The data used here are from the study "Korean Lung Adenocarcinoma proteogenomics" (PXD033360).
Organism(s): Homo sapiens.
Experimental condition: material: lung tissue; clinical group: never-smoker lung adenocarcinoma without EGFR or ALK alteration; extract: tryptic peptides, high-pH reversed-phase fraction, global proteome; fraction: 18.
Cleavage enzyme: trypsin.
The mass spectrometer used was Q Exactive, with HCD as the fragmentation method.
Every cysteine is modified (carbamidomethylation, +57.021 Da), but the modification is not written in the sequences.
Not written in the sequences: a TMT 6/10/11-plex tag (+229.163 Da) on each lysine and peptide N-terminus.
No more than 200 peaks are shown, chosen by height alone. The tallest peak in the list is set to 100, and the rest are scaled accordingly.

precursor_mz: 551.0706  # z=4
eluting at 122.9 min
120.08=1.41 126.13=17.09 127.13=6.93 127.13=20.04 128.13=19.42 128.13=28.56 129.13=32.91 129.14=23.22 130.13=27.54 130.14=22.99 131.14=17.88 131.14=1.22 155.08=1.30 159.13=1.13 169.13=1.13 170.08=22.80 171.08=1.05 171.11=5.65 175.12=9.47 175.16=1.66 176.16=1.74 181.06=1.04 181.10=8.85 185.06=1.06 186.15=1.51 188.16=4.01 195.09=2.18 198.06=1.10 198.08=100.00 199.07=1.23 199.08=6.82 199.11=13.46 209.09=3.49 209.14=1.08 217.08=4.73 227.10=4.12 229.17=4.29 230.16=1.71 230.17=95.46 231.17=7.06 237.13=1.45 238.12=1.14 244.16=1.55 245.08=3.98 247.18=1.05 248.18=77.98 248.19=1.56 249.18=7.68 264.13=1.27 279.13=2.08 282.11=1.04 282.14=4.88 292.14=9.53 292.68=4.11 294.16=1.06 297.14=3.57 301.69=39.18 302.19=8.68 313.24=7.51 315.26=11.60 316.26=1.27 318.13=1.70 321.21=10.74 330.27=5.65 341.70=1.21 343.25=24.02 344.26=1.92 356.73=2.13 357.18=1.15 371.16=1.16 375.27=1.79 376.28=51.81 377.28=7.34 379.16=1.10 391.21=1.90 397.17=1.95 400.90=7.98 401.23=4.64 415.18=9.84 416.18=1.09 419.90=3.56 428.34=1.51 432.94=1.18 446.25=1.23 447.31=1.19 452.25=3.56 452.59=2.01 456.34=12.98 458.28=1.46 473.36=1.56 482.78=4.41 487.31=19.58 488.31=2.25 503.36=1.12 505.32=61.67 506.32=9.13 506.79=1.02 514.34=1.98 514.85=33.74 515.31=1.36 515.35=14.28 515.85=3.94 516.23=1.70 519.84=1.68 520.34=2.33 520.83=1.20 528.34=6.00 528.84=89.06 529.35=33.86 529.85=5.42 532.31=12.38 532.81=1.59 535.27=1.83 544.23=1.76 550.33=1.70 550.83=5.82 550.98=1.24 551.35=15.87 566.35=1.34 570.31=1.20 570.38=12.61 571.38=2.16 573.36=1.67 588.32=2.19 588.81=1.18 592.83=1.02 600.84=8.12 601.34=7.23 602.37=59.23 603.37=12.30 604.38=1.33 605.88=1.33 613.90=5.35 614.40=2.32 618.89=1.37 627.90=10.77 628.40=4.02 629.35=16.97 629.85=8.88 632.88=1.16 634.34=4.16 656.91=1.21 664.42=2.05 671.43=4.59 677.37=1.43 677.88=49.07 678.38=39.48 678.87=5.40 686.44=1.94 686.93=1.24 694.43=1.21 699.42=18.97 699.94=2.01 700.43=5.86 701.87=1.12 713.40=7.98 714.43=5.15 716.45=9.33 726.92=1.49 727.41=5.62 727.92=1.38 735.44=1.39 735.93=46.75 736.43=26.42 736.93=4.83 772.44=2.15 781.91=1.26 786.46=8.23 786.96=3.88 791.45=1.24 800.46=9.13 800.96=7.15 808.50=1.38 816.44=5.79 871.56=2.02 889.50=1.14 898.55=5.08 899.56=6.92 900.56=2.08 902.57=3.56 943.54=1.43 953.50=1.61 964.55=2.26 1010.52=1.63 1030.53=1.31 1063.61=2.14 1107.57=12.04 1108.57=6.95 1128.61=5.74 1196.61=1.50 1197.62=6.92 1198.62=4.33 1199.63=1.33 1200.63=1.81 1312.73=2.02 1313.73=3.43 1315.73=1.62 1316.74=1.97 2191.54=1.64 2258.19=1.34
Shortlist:
- ILNEKPTTDEPEK: 0.99
Mods: only the fixed ones | Error: -1.2 ppm | Bond coverage: 10 of 12 | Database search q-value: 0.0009 | Order not shown by the fragments: P6-T7, T8-D9
Marked peaks: tag ion (230.17); b5 2+ (528.84); y2 (505.32); y3 (602.37); y1 (376.28); b9 2+ (735.93); y3 2+ (301.69); b5 2+ iso1 (529.35); reporter ion (129.13); reporter ion (128.13); reporter ion (130.13); b9 2+ iso1 (736.43); b1 (343.25); reporter ion (129.14); reporter ion (130.14); reporter ion (127.13); y2-H2O (487.31); reporter ion (128.13); b4 (699.42); reporter ion (131.14); reporter ion (126.13); PT internal (199.11); b2 (456.34); b3 (570.38); y3 iso1 (603.37); a1 (315.26); b7 2+ (627.90); PTTD internal (415.18); y2 iso1 (506.32); b10 2+ (800.46); PT-H2O internal (181.10); y3 2+ iso1 (302.19); y4-H2O (713.40); y1 iso1 (377.28); b10 2+ iso1 (800.96); tag ion iso1 (231.17); reporter ion (127.13); b4 iso1 (700.43); PT-CO internal (171.11); b9-NH3 2+ (727.41); b5 2+ iso2 (529.85); LNEK internal (714.43); b9 2+ iso2 (736.93); TD internal (217.08); a4 (671.43); EP internal (227.10); y3-H2O 2+ (292.68); b7 2+ iso1 (628.40); DE internal (245.08); EP-H2O internal (209.09); b5-NH3 2+ (520.34); y2-H2O iso1 (488.31); b3 iso1 (571.38); b1 iso1 (344.26); PTTDE internal (544.23); b5-H2O 2+ (519.84); y2-H2O 2+ (244.16); a2 (428.34); b9-H2O 2+ (726.92); b9-NH3 2+ iso1 (727.92); b7-H2O 2+ (618.89); y3 iso2 (604.38); y7-H2O (1030.53); a1 iso1 (316.26); b10-H2O 2+ (791.45); TD-H2O internal (199.07); reporter ion (131.14); b5-NH3 2+ iso1 (520.83); LNE internal (357.18); PTTD internal iso1 (416.18)